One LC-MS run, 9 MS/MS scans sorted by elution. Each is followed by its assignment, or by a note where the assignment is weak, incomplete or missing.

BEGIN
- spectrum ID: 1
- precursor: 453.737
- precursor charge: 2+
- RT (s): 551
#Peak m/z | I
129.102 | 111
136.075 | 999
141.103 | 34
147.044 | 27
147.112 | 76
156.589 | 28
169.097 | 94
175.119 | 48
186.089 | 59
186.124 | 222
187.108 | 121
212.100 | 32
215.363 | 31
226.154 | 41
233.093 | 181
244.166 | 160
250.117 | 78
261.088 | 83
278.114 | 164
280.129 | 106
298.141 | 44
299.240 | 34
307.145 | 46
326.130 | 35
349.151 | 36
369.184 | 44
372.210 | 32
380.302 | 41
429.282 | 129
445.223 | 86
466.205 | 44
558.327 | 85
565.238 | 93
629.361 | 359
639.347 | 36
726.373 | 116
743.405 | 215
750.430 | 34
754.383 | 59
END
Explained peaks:
y1 +K: 147.112
y2 +P: 244.166
y3 +K[Carbamidomethyl]: 429.282
y4 +E: 558.327
y5 +A: 629.361
y6 +N: 743.405
y6++: 372.210
b2 +YN: 278.114
b3 +A: 349.151
y1-H2O: 129.102
y2-H2O: 226.154
y6-NH3: 726.373
b2-NH3: 261.088
a2: 250.117
precursor-NH3++: 445.223
internal NA: 186.089
imm(Y): 136.075
Sequence: YNAEK[Carbamidomethyl]PK
Chance of being right: 75%
Other candidates: none
Measured neutral mass: 905.459 Da

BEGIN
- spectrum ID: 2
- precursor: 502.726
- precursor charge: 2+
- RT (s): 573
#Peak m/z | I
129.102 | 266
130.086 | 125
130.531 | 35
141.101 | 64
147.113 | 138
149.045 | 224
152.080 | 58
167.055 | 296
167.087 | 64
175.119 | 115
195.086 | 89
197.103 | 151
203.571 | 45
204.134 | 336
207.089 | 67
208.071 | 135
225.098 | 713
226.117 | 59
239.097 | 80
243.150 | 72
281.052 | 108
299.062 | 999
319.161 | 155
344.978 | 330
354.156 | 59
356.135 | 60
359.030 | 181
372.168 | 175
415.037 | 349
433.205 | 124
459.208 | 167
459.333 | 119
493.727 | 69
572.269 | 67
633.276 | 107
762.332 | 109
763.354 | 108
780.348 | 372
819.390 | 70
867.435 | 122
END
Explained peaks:
y1 +K: 147.113
y2 +G: 204.134
y3 +N[Deamidated]: 319.161
y4 +N: 433.205
y6 +EA: 633.276
y7 +F: 780.348
y8++ +H: 459.208
b2 +SH: 225.098
b3 +F: 372.168
y1-H2O: 129.102
y1-NH3: 130.086
y7-H2O: 762.332
b2-H2O: 207.089
b3-H2O: 354.156
a2: 197.103
precursor-H2O++: 493.727
Sequence: SHFEANN[Deamidated]GK
Chance of being right: 98%
Other candidates: none
Theoretical neutral mass: 1003.4359 Da | Measured neutral mass: 1003.437 Da

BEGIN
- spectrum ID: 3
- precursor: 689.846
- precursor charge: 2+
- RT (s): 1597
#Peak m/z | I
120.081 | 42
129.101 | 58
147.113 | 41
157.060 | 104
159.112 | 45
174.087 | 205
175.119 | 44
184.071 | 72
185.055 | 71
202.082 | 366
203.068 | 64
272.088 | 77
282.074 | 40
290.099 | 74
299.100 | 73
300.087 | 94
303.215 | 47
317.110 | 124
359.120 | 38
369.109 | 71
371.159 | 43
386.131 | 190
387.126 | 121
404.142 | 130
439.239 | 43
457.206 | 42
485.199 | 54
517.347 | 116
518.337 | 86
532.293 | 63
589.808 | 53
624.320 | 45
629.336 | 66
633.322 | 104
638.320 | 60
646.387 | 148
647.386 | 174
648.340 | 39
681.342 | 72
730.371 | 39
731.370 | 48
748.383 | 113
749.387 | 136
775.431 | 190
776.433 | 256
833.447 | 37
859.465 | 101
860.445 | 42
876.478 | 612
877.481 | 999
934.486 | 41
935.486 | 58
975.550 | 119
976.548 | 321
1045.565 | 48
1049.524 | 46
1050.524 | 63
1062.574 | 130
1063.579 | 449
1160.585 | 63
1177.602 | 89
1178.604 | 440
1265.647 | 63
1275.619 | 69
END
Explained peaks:
y1 +K: 147.113
y2 +R: 303.215
y4 +TL: 517.347
y5 +E: 646.387
y6 +E: 775.431
y7 +T: 876.478
y8 +V: 975.550
y9 +S: 1062.574
y10 +D: 1177.602
b2 +NS: 202.082
b3 +D: 317.110
b4 +S: 404.142
y1-H2O: 129.101
y9-NH3: 1045.565
y10-NH3: 1160.585
b2-H2O: 184.071
b2-NH3: 185.055
b3-H2O: 299.100
b3-NH3: 300.087
b4-H2O: 386.131
b5-H2O: 485.199
a2: 174.087
internal SD: 203.068
internal SDS-H2O: 272.088
internal SDS: 290.099
Sequence: NSDSVTEETLRK
Chance of being right: 99%
Other candidates: none
Theoretical neutral mass: 1377.6736 Da | Measured neutral mass: 1377.677 Da | Termini: one end was not made by the enzyme

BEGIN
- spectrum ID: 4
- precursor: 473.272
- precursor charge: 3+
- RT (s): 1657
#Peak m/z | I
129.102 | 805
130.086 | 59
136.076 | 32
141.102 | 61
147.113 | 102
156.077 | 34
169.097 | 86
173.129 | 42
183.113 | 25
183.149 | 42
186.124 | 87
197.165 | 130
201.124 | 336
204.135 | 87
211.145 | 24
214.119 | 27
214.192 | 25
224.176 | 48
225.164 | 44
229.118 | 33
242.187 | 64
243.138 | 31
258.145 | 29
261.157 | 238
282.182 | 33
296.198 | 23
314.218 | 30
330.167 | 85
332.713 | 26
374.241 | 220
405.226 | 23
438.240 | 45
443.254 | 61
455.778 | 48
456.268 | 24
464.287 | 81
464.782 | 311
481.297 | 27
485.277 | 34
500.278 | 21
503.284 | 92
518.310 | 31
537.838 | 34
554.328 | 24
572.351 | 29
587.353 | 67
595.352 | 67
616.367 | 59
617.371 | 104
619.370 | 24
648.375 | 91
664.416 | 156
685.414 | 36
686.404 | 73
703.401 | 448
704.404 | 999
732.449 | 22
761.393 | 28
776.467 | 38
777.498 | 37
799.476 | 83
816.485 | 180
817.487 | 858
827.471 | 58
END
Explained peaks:
y1 +K: 147.113
y3 +YQ: 438.240
y5 +PI: 648.375
y6 +K: 776.467
y7++ +K[Carbamidomethyl]: 481.297
y8++ +L: 537.838
y9++ +D: 595.352
b2 +DL: 229.118
y1-H2O: 129.102
y1-NH3: 130.086
y2-NH3: 258.145
a2: 201.124
imm(Y): 136.076
Sequence: DLDLK[Carbamidomethyl]KPIYQK
Chance of being right: 35%
Other candidates: none
Measured neutral mass: 1416.794 Da

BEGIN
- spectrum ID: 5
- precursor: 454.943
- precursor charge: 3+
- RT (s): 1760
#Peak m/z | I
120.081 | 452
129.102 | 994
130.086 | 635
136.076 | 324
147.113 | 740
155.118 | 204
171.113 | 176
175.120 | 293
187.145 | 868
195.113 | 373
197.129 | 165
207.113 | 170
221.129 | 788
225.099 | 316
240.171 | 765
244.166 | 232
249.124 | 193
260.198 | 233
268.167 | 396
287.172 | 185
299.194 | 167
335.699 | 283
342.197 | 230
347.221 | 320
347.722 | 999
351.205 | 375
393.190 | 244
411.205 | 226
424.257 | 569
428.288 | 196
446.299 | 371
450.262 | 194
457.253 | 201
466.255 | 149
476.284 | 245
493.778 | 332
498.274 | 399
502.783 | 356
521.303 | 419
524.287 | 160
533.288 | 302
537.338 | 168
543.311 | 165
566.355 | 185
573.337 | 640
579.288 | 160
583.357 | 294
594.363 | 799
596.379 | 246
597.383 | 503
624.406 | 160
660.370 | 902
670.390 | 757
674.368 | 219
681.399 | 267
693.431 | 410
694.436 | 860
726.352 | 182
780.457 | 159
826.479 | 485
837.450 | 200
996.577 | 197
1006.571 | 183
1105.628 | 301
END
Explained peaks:
y1 +R: 175.120
y6: 670.390
y6++: 335.699
y8 +GV: 826.479
b2 +LG: 171.113
b6: 537.338
b7 +G: 594.363
b8 +V: 693.431
Sequence: LGGIPVGVIAVET[Dehydrated]R
Chance of being right: 20%
Other candidates: LGGIPVGVIAVE[Dehydrated]TR [10%]
Measured neutral mass: 1361.807 Da

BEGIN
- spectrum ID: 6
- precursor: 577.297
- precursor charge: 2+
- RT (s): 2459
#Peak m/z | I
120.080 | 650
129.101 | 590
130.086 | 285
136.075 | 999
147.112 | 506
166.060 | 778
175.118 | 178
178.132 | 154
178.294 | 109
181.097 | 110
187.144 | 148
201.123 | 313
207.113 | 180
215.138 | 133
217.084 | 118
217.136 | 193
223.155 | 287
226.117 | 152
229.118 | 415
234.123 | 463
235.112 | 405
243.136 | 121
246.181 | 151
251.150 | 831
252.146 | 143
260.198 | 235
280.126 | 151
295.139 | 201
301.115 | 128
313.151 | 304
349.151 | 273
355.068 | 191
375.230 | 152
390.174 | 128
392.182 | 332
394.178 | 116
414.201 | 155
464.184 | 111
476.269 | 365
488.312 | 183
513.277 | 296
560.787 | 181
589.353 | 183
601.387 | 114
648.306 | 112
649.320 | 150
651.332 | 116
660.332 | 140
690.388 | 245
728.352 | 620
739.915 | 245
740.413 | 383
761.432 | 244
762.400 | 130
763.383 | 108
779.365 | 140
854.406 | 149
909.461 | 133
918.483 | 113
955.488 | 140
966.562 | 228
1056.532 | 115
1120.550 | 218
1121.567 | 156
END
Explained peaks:
y1 +R: 175.118
y6: 728.352
y8 +NL: 955.488
y9 +T: 1056.532
b3 +PTN: 313.151
b2-H2O: 181.097
b3-H2O: 295.139
Sequence: PTNLPHMTSR
Chance of being right: 65%
Other candidates: none
Measured neutral mass: 1152.579 Da

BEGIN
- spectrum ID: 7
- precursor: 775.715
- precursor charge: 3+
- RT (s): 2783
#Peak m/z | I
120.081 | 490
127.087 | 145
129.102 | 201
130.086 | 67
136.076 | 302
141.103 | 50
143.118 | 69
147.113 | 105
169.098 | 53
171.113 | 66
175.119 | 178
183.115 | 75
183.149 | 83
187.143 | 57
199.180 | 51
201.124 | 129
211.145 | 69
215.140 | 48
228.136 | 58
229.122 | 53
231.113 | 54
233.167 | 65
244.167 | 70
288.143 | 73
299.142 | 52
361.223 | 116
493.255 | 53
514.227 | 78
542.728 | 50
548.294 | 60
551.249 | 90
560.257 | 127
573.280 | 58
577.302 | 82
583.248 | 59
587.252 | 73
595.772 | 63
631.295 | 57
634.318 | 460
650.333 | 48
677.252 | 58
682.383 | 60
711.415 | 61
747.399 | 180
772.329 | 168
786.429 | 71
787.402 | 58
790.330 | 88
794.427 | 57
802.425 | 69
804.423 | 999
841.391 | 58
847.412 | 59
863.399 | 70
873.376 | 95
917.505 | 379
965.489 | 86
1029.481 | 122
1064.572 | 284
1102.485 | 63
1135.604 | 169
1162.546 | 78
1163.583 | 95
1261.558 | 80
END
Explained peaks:
y1 +R: 175.119
y3 +SV: 361.223
y5 +TD: 577.302
y6 +G: 634.318
y7 +L: 747.399
y8 +G: 804.423
y9 +L: 917.505
y10 +F: 1064.572
y11 +A: 1135.604
b6: 790.330
b9++ +TK[Carbamyl]G: 560.257
b10++ +A: 595.772
b11 +A: 1261.558
b11++: 631.295
y8-NH3: 787.402
b9-H2O++: 551.249
b10-NH3++: 587.252
internal LG-CO: 143.118
internal LG: 171.113
internal SI-H2O: 183.115
internal IT-CO: 187.143
internal SI: 201.124
internal IT: 215.140
internal GLG: 228.136
imm(F): 120.081
imm(Y): 136.076
Sequence: EC[Carbamidomethyl]HYSITK[Carbamyl]GAAFLGLGTDSVR
Chance of being right: 90%
Other candidates: none
Theoretical neutral mass: 2324.1219 Da | Measured neutral mass: 2324.123 Da

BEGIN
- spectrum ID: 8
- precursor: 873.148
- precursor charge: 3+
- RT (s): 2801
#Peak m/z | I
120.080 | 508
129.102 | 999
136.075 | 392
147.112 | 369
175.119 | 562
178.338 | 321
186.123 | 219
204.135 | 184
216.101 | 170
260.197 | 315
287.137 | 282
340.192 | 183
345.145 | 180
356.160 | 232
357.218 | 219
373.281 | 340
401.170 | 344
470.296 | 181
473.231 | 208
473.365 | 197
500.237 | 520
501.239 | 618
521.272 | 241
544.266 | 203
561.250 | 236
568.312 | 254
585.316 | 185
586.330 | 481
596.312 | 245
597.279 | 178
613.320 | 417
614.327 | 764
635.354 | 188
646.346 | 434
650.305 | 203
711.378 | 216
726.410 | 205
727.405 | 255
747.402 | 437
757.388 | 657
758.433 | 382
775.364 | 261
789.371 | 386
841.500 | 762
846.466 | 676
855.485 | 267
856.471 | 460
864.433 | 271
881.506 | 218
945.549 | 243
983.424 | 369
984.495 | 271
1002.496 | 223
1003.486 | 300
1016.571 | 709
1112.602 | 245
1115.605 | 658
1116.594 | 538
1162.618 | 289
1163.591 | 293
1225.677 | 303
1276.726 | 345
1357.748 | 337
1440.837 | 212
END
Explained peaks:
y1 +K: 147.112
y2 +G: 204.135
y8: 646.346
y9 +T: 747.402
y10 +V: 846.466
y11 +V: 945.549
y12 +A: 1016.571
y15 +NQV: 1357.748
b3 +TGQ: 287.137
b6 +SYL: 650.305
y1-H2O: 129.102
y2-H2O: 186.123
y4-NH3: 357.218
y14-H2O: 1225.677
b4-H2O: 356.160
b8-NH3: 775.364
imm(Y): 136.075
Sequence: TGQSYLAAGLLK[Carbamidomethyl]NQVAVVTGGGTGIGK
Chance of being right: 40%
Other candidates: none
Measured neutral mass: 2616.422 Da

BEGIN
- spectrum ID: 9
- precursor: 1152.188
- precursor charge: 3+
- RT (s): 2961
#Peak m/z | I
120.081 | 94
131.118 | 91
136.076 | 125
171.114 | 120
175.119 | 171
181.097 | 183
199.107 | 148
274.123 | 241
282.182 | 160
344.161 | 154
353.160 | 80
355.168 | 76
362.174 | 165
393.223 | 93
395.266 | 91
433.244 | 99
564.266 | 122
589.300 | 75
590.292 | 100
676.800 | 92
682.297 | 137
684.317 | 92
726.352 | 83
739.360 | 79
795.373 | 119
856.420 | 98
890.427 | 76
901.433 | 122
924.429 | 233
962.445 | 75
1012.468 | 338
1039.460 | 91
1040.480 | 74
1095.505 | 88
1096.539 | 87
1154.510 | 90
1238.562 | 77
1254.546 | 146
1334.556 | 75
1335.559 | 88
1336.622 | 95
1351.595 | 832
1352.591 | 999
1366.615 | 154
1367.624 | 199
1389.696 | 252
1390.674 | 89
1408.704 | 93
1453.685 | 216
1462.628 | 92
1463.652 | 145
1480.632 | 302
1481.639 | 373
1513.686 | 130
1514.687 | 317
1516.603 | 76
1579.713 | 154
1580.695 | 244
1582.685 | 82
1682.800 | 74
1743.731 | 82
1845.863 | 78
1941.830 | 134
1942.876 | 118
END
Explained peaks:
y1 +R: 175.119
y3 +AF: 393.223
y5 +C[Carbamidomethyl]E: 682.297
y6 +I: 795.373
y7 +E: 924.429
y8 +D: 1039.460
y10 +TN: 1254.546
y11 +P: 1351.595
y12 +E: 1480.632
y13 +V: 1579.713
b2 +LC[Carbamidomethyl]: 274.123
b9: 1012.468
b11 +PQ[Deamidated]: 1238.562
b12 +E: 1367.624
b12++: 684.317
b13 +F: 1514.687
y11-NH3: 1334.556
y12-H2O: 1462.628
y25-NH3++: 1481.639
y27-NH3++: 1582.685
internal PT-CO: 171.114
internal PT-H2O: 181.097
internal PT: 199.107
internal PTY-H2O: 344.161
internal SHQ: 353.160
internal PTY: 362.174
imm(F): 120.081
imm(Y): 136.076
y11-NH3 13C: 1335.559
y11 13C: 1352.591
Sequence: LC[Carbamidomethyl]MAALSHQPQ[Deamidated]EFPTYVEPTNDEIC[Carbamidomethyl]EAFR
Chance of being right: 75%
Other candidates: LC[Carbamidomethyl]MAALSHQPQEFPTYVEPTNDEIC[Carbamidomethyl]EAFR at M+1 [15%]; LC[Carbamidomethyl]MAALSHQPQEFPTYVEPTN[Deamidated]DEIC[Carbamidomethyl]EAFR [5%]
Measured neutral mass: 3453.542 Da

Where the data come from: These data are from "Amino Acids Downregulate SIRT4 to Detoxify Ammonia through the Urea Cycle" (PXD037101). Sample: Mus musculus. Recorded for this sample: material: liver; extract: carbamyl-lysine peptide immunoenrichment. Protein cleavage by trypsin. Instrument: Orbitrap Fusion Lumos, HCD.